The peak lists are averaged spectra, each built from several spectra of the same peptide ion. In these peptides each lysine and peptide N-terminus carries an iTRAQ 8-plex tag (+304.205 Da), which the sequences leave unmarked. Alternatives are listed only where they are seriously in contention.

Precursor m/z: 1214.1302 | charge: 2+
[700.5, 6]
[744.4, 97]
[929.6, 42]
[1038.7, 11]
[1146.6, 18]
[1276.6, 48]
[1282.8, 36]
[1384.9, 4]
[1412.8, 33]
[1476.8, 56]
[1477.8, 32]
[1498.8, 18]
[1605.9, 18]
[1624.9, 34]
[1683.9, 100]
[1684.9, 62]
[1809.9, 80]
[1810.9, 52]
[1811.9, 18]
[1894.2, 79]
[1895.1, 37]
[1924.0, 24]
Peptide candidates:
- ISLGEFSLMESGQPLPFDR (strong)
Modified residues: only the fixed ones
Chemical formula: C102[13C]7H171N26[15N]O33S
Monoisotopic mass: 2426.2459 Da
Source protein: Arginine biosynthesis bifunctional protein ArgJ, chloroplastic (At2g37500, Q9ZUR7)
Assigned peaks: y6 = 744.4, y8 +GQ = 929.6, y11 +MES = 1276.6, y13 +SL = 1476.8, y16 +GEF = 1809.9, b7 = 1038.7, b9 +LM = 1282.8, b11 +ES = 1498.8, b13 +GQ = 1683.9, b15 +PL = 1894.2, y14-18 = 1605.9, y13 isotope = 1477.8, b13 isotope = 1684.9, y16 isotope = 1810.9, b15 isotope = 1895.1

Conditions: Sample source (organism): Arabidopsis thaliana. The technique used to fragment the peptides was CID. Fragment masses are of low resolution, good to about 0.5 m/z.